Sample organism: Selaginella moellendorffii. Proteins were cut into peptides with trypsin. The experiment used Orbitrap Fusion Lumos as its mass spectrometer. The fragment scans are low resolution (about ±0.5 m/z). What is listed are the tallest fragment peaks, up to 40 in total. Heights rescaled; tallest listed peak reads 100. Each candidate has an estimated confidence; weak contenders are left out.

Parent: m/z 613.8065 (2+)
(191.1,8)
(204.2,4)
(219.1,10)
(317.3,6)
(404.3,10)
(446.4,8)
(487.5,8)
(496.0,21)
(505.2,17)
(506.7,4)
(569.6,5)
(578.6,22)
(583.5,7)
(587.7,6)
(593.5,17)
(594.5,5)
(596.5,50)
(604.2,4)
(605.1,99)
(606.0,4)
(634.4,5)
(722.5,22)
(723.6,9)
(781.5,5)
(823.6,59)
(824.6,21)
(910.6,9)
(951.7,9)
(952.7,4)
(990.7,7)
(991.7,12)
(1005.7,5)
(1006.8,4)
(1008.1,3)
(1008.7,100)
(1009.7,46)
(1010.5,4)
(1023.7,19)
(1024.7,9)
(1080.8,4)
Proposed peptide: AFGQTEFELGK, probability 99%
Mods: none
Formula: C56H83N13O18
Explained intensity: 87%
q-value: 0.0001
Ions assigned: 191.1 (a2); 204.2 (y2); 219.1 (b2); 317.3 (y3); 404.3 (b4); 446.4 (y4); 487.5 (b5-H2O); 496.0 (y9-H2O++); 505.2 (y9++ or b5); 569.6 (y10-H2O++); 578.6 (y10++); 593.5 (y5); 594.5 (y5 isotope); 605.1 (parent-H2O++); 634.4 (b6); 722.5 (y6); 723.6 (y6 isotope); 781.5 (b7); 823.6 (y7); 824.6 (y7 isotope); 910.6 (b8); 951.7 (y8); 952.7 (y8 isotope); 990.7 (y9-H2O); 991.7 (y9-NH3); 1005.7 (b9-H2O); 1008.7 (y9); 1009.7 (y9 isotope); 1023.7 (b9); 1024.7 (b9 isotope); 1080.8 (b10)